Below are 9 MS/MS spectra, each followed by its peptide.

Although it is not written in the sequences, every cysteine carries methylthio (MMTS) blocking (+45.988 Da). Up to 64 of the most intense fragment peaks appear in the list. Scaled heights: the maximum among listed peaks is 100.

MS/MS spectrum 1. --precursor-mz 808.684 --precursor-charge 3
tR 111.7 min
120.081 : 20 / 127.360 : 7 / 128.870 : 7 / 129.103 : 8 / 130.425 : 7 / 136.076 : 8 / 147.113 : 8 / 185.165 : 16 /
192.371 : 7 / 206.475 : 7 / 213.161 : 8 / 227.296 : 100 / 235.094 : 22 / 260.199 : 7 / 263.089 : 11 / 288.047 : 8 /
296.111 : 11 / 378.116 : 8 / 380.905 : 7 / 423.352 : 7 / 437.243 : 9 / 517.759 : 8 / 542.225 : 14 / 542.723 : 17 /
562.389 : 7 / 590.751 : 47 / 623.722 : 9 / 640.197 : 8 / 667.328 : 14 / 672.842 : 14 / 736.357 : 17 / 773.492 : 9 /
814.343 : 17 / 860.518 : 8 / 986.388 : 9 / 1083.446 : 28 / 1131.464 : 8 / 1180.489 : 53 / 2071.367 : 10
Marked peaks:
| m/z | ion |
|---|---|
| 147.113 | y1+ |
| 296.111 | y2+ |
| 986.388 | y8+ |
| 1083.446 | y9+ |
| 542.225 | y9++ |
| 1180.489 | y10+ |
| 590.751 | y10++ |
| 263.089 | b2+ |
| 378.116 | b3+ |
| 814.343 | b7+ |
| 1131.464 | b10+ |
| 129.103 | y1-H2O+ |
| 235.094 | a2+ |
| 437.243 | internal PPLE |
| 667.328 | internal PPLETE |
| 120.081 | imm F |
| 542.723 | y9++ iso1 |
Peptide candidates:
- CLDPPLETESIPPGDQGWFCK 0.90
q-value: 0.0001
Precursor neutral mass: 2423.030 Da

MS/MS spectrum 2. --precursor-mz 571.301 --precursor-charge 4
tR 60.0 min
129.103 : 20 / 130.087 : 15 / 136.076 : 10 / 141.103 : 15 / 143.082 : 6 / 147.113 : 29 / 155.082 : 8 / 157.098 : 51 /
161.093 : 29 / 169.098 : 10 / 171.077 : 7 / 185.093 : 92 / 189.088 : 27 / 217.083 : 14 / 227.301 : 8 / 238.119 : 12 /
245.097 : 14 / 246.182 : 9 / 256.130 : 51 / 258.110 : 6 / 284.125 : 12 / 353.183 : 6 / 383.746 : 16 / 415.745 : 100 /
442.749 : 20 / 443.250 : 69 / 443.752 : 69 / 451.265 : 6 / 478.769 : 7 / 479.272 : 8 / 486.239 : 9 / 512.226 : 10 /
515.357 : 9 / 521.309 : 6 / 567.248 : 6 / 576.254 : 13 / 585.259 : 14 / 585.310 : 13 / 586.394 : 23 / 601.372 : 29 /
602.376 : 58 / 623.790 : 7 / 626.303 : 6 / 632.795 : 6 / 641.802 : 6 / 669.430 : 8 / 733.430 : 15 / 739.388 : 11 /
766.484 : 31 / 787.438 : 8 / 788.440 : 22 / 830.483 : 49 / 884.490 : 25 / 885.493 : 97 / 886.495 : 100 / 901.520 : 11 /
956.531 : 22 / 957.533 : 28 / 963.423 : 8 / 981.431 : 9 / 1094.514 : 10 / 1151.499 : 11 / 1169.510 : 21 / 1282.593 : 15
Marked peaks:
| m/z | ion |
|---|---|
| 147.113 | y1+ |
| 246.182 | y2+ |
| 515.357 | y5+ |
| 586.394 | y6+ |
| 733.430 | y7+ |
| 830.483 | y8+ |
| 415.745 | y8++ |
| 901.520 | y9+ |
| 451.265 | y9++ |
| 189.088 | b2+ |
| 1169.510 | b12+ |
| 585.259 | b12++ |
| 1282.593 | b13+ |
| 641.802 | b13++ |
| 129.103 | y1-H2O+ |
| 130.087 | y1-NH3+ |
| 669.430 | y7-CH4SO+ |
| 766.484 | y8-CH4SO+ |
| 383.746 | y8-CH4SO++ |
| 884.490 | y9-NH3+ |
| 442.749 | y9-NH3++ |
| 171.077 | b2-H2O+ |
| 258.110 | b3-H2O+ |
| 1151.499 | b12-H2O+ |
| 576.254 | b12-H2O++ |
| 632.795 | b13-H2O++ |
| 161.093 | a2+ |
| 238.119 | internal PGT-H2O |
| 256.130 | internal PGT |
| 353.183 | internal PPGT |
| 486.239 | internal PM(+15.99)AGL |
| 585.310 | internal PM(+15.99)AGLV |
Peptide candidates:
- TSSETSSHPPGTIVAPM(+15.99)AGLVVK 0.90
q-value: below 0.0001
Precursor neutral mass: 2281.175 Da

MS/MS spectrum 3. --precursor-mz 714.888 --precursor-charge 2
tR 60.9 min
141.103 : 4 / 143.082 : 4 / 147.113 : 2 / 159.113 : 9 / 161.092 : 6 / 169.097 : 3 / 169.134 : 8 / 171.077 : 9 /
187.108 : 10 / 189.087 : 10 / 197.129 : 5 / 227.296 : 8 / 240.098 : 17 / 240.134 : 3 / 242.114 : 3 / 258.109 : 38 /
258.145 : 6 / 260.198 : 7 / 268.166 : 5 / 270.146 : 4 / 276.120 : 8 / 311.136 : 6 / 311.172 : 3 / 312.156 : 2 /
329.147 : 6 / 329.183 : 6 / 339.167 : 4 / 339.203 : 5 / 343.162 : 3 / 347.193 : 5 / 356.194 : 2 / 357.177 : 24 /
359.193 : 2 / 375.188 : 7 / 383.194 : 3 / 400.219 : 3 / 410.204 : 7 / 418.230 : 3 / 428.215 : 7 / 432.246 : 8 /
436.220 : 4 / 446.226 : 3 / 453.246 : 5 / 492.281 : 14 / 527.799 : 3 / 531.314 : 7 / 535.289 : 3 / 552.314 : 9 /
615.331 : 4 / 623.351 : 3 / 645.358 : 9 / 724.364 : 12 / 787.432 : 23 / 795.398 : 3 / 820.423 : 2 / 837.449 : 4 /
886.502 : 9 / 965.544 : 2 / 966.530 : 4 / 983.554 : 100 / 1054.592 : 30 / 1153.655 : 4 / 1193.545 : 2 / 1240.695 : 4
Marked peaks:
| m/z | ion |
|---|---|
| 147.113 | y1+ |
| 260.198 | y2+ |
| 432.246 | y4+ |
| 531.314 | y5+ |
| 645.358 | y6+ |
| 787.432 | y8+ |
| 886.502 | y9+ |
| 983.554 | y10+ |
| 492.281 | y10++ |
| 1054.592 | y11+ |
| 527.799 | y11++ |
| 1153.655 | y12+ |
| 1240.695 | y13+ |
| 189.087 | b2+ |
| 276.120 | b3+ |
| 375.188 | b4+ |
| 446.226 | b5+ |
| 965.544 | y10-H2O+ |
| 966.530 | y10-NH3+ |
| 171.077 | b2-H2O+ |
| 258.109 | b3-H2O+ |
| 357.177 | b4-H2O+ |
| 428.215 | b5-H2O+ |
| 161.092 | a2+ |
| 347.193 | a4+ |
| 418.230 | a5+ |
| 141.103 | internal AP-CO |
| 143.082 | internal AA |
| 159.113 | internal SV-CO |
| 169.097 | internal AP |
| 169.134 | internal PV-CO |
| 187.108 | internal SV |
| 197.129 | internal PV |
| 240.134 | internal SVA-H2O |
| 258.145 | internal SVA |
| 268.166 | internal VAP |
| 339.203 | internal APVA |
| 356.194 | internal VAAN |
| 359.193 | internal TSVA |
| 453.246 | internal PVAAN |
| 552.314 | internal PVAANV |
Peptide candidates:
- STSVAPVAANVGDLK 0.99
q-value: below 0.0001
Precursor neutral mass: 1427.761 Da

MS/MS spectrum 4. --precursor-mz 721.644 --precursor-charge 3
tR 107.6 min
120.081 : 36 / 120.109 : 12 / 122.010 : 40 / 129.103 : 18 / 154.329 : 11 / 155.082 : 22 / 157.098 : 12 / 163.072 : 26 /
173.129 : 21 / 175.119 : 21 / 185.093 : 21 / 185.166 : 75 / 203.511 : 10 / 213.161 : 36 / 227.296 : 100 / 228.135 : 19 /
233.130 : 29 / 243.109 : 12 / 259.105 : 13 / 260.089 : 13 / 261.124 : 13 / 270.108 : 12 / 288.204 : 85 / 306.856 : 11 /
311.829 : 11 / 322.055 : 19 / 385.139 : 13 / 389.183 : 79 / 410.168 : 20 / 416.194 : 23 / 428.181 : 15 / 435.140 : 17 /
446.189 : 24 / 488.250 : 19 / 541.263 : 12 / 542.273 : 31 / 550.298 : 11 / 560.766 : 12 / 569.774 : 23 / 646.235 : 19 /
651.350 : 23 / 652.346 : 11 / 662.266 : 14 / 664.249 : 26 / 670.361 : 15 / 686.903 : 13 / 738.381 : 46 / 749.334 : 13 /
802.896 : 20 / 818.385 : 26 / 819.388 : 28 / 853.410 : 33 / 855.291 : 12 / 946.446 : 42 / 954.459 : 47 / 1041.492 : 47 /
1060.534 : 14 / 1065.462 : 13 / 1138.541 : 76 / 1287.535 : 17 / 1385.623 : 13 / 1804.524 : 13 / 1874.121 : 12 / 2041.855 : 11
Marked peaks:
| m/z | ion |
|---|---|
| 175.119 | y1+ |
| 288.204 | y2+ |
| 550.298 | y4+ |
| 651.350 | y5+ |
| 738.381 | y6+ |
| 853.410 | y7+ |
| 954.459 | y8+ |
| 1041.492 | y9+ |
| 1138.541 | y10+ |
| 569.774 | y10++ |
| 1287.535 | y11+ |
| 664.249 | b6+ |
| 560.766 | y10-H2O++ |
| 646.235 | b6-H2O+ |
| 322.055 | internal DGC |
| 435.140 | internal DGCI |
| 120.081 | imm F |
Peptide candidates:
- LTQDGCIVCPSTDSTFDLR 0.99
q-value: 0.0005
Precursor neutral mass: 2161.910 Da

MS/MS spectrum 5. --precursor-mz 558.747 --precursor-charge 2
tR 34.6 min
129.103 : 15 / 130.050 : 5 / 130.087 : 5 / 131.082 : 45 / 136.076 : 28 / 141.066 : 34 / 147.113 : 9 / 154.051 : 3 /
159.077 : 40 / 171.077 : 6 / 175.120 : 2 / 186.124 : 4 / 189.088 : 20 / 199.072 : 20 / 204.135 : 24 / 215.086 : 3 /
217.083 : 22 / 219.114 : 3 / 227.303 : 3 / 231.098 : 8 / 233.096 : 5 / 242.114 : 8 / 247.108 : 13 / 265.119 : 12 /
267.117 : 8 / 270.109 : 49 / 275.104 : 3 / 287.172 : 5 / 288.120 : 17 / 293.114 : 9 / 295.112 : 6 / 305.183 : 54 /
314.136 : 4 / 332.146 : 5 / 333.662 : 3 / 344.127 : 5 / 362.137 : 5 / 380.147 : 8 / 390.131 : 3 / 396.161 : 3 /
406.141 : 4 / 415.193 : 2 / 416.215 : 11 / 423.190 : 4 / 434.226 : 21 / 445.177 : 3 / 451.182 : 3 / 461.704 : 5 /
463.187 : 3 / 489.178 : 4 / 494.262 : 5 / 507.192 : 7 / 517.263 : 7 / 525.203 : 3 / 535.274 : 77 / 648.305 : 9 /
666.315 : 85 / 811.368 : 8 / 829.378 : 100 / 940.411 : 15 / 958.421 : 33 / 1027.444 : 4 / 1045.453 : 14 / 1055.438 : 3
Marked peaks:
| m/z | ion |
|---|---|
| 147.113 | y1+ |
| 204.135 | y2+ |
| 305.183 | y3+ |
| 434.226 | y4+ |
| 535.274 | y5+ |
| 666.315 | y6+ |
| 333.662 | y6++ |
| 829.378 | y7+ |
| 415.193 | y7++ |
| 958.421 | y8+ |
| 1045.453 | y9+ |
| 159.077 | b2+ |
| 288.120 | b3+ |
| 451.182 | b4+ |
| 129.103 | y1-H2O+ |
| 130.087 | y1-NH3+ |
| 186.124 | y2-H2O+ |
| 287.172 | y3-H2O+ |
| 416.215 | y4-H2O+ |
| 517.263 | y5-H2O+ |
| 648.305 | y6-H2O+ |
| 811.368 | y7-H2O+ |
| 940.411 | y8-H2O+ |
| 1027.444 | y9-H2O+ |
| 141.066 | b2-H2O+ |
| 270.109 | b3-H2O+ |
| 131.082 | a2+ |
| 423.190 | a4+ |
| 189.088 | internal SE-CO |
| 199.072 | internal SE-H2O |
| 215.086 | internal MT-H2O |
| 217.083 | internal SE |
| 231.098 | internal TE |
| 233.096 | internal MT |
| 265.119 | internal EY-CO |
| 267.117 | internal YM-CO |
| 275.104 | internal EY-H2O |
| 293.114 | internal EY |
| 295.112 | internal YM |
| 314.136 | internal TET-H2O |
| 332.146 | internal TET |
| 344.127 | internal MTE-H2O |
| 362.137 | internal MTE |
| 380.147 | internal SEY |
| 396.161 | internal YMT |
| 463.187 | internal MTET |
| 525.203 | internal EYMT |
| 136.076 | imm Y |
Peptide candidates:
- ASEYMTETGK 0.99
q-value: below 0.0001
Precursor neutral mass: 1115.479 Da

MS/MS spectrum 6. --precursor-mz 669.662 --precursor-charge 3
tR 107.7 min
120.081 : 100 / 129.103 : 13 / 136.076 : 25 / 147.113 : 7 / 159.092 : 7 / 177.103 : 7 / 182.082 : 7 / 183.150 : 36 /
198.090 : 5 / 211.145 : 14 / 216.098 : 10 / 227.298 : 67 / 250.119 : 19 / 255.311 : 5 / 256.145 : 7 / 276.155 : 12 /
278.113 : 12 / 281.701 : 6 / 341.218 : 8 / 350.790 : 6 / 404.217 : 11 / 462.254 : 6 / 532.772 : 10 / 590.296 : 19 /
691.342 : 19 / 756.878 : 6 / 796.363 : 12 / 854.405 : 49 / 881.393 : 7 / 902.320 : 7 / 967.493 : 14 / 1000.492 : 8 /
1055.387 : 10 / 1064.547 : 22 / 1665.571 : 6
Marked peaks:
| m/z | ion |
|---|---|
| 147.113 | y1+ |
| 276.155 | y2+ |
| 404.217 | y3+ |
| 590.296 | y4+ |
| 691.342 | y5+ |
| 854.405 | y6+ |
| 967.493 | y7+ |
| 1064.547 | y8+ |
| 532.772 | y8++ |
| 278.113 | b2+ |
| 796.363 | b7+ |
| 129.103 | y1-H2O+ |
| 250.119 | a2+ |
| 183.150 | internal PI-CO |
| 211.145 | internal PI |
| 216.098 | internal SQ |
| 120.081 | imm F |
| 136.076 | imm Y |
| 159.092 | imm W |
Peptide candidates:
- NYSQFVGFPIYTWQEK 0.99
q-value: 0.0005
Precursor neutral mass: 2005.964 Da

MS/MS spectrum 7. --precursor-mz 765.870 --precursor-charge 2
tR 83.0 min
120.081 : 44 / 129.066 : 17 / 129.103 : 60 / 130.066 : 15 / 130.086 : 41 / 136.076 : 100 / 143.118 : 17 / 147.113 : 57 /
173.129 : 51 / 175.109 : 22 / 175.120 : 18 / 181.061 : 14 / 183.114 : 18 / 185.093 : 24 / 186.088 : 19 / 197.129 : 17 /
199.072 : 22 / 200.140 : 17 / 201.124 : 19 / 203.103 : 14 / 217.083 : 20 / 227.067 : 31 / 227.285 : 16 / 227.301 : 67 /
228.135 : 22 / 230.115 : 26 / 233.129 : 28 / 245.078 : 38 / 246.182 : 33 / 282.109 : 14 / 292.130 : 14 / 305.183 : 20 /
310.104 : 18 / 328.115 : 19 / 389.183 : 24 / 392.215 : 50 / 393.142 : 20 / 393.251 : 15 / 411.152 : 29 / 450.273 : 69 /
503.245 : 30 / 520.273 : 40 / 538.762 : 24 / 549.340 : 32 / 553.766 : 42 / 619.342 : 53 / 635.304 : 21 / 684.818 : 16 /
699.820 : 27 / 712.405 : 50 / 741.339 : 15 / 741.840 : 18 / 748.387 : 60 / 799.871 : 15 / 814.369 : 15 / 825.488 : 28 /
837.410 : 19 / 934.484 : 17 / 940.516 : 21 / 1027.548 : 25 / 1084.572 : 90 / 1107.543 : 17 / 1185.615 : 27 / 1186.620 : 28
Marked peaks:
| m/z | ion |
|---|---|
| 147.113 | y1+ |
| 246.182 | y2+ |
| 393.251 | y3+ |
| 450.273 | y4+ |
| 549.340 | y5+ |
| 712.405 | y6+ |
| 825.488 | y7+ |
| 940.516 | y8+ |
| 1027.548 | y9+ |
| 1084.572 | y10+ |
| 1185.615 | y11+ |
| 245.078 | b2+ |
| 129.103 | y1-H2O+ |
| 130.086 | y1-NH3+ |
| 227.067 | b2-H2O+ |
| 328.115 | b3-H2O+ |
| 217.083 | a2+ |
| 120.081 | imm F |
| 136.076 | imm Y |
| 1186.620 | y11+ iso1 |
Peptide candidates:
- EDTTGSDLYVGFVK 0.99
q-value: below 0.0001
Precursor neutral mass: 1529.725 Da

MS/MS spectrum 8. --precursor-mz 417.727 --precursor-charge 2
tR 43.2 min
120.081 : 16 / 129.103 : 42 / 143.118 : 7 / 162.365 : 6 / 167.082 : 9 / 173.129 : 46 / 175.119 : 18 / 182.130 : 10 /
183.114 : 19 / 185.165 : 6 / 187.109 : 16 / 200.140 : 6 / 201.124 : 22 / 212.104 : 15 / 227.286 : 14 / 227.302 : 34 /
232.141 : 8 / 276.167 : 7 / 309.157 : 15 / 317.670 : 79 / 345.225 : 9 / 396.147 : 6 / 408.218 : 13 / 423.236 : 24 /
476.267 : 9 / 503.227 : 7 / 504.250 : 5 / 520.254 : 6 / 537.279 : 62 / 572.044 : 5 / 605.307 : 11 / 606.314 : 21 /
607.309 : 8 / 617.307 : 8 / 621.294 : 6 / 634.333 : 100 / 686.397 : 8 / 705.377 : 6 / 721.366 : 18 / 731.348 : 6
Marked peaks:
| m/z | ion |
|---|---|
| 175.119 | y1+ |
| 276.167 | y2+ |
| 423.236 | y3+ |
| 537.279 | y4+ |
| 634.333 | y5+ |
| 317.670 | y5++ |
| 721.366 | y6+ |
| 201.124 | b2+ |
| 520.254 | y4-NH3+ |
| 617.307 | y5-NH3+ |
| 309.157 | y5-NH3++ |
| 183.114 | b2-H2O+ |
| 173.129 | a2+ |
| 212.104 | internal PN |
| 120.081 | imm F |
Peptide candidates:
- LSPNFTR 0.99
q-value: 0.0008
Precursor neutral mass: 833.439 Da

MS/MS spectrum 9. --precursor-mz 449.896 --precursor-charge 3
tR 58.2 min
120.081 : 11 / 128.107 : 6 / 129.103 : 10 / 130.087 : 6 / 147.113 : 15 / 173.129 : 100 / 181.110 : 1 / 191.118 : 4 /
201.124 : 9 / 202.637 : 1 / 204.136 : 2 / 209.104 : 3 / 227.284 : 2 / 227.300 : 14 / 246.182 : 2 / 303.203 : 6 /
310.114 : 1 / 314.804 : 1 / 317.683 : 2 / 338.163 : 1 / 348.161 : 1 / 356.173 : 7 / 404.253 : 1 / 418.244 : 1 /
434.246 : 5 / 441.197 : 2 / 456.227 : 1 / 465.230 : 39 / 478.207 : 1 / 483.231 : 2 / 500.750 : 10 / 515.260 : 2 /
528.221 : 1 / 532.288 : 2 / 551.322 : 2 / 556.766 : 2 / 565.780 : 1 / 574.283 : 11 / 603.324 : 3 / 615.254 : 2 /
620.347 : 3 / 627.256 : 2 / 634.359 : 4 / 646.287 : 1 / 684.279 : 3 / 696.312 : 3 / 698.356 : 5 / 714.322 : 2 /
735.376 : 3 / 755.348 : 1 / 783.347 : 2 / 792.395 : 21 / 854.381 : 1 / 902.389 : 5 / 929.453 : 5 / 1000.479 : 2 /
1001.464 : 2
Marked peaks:
| m/z | ion |
|---|---|
| 147.113 | y1+ |
| 246.182 | y2+ |
| 303.203 | y3+ |
| 434.246 | y4+ |
| 620.347 | y6+ |
| 735.376 | y7+ |
| 792.395 | y8+ |
| 929.453 | y9+ |
| 465.230 | y9++ |
| 500.750 | y10++ |
| 574.283 | y11++ |
| 201.124 | b2+ |
| 129.103 | y1-H2O+ |
| 130.087 | y1-NH3+ |
| 603.324 | y6-NH3+ |
| 456.227 | y9-H2O++ |
| 173.129 | a2+ |
| 181.110 | internal AH-CO |
| 209.104 | internal AH |
| 310.114 | internal HGD |
| 356.173 | internal FAH |
| 120.081 | imm F |
Peptide candidates:
- SIFAHGDSVMGVK 0.99
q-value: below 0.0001
Precursor neutral mass: 1346.666 Da

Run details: This sample is of Arabidopsis thaliana origin. Conditions of this sample: strain: Col-0; material: seedlings, 7-day-old; extract: streptavidin pull-down of biotinylated proteins, on-bead trypsin digest. Proteins were subjected to digestion with trypsin. Data were collected with HCD fragmentation on Orbitrap Exploris 480.